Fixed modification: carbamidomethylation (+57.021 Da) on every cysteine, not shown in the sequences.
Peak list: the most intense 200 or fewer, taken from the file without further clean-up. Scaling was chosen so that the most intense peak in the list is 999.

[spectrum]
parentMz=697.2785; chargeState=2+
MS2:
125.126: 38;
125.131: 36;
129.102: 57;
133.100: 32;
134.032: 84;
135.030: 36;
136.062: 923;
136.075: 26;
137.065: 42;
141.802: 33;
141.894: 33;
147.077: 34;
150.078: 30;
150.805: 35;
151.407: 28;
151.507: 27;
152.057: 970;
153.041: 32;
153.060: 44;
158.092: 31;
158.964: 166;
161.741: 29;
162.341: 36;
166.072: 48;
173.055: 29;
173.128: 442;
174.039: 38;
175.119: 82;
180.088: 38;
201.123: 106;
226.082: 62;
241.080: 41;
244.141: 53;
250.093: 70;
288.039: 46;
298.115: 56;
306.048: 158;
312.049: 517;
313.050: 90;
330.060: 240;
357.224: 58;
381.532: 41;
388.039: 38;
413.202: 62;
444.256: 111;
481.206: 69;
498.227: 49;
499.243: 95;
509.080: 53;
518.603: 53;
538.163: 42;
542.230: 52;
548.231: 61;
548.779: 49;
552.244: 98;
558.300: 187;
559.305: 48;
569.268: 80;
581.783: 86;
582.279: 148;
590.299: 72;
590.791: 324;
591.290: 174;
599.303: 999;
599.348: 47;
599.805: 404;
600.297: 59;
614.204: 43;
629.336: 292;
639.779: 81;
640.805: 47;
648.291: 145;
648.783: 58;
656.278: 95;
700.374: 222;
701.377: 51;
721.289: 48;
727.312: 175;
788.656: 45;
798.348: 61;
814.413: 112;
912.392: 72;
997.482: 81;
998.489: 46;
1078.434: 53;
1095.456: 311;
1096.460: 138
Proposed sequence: TVS[+79.9663]NNAANSLS[+79.9663]R
Confidence in the match: high, 98%
Other candidates: none found
Modified residues: phosphorylation on S3 and phosphorylation on S11
Calculated monoisotopic mass: 1392.5436 Da
Error: -0.8 ppm
Bond coverage: 7 of 11
Neutral mass: 1392.542 Da
Order taken from the database: T1-V2, S3-N4, S9-S11
Interpreted peaks: 175.119 y1 | 542.230 y4 | 656.278 y5 | 727.312 y6 | 798.348 y7 | 912.392 y8 | 201.123 b2 | 158.092 y1-NH3 | 244.141 y2-H3PO4 | 357.224 y3-H3PO4 | 444.256 y4-H3PO4 | 558.300 y5-H3PO4 | 629.336 y6-H3PO4 | 700.374 y7-H3PO4 | 814.413 y8-H3PO4 | 1095.456 y10-H3PO4 | 548.231 y10-H3PO4 2+ | 498.227 b5-H3PO4 | 569.268 b6-H3PO4 | 173.128 a2 | 648.291 p-H3PO4 2+ | 559.305 y5-H3PO4 13C | 648.783 p-H3PO4 2+ 13C | 701.377 y7-H3PO4 13C | 1096.460 y10-H3PO4 13C

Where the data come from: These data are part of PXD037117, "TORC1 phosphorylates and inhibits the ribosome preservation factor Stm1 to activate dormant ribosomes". Species listed for the study: Saccharomyces cerevisiae and Homo sapiens. MS used: Orbitrap Fusion Lumos.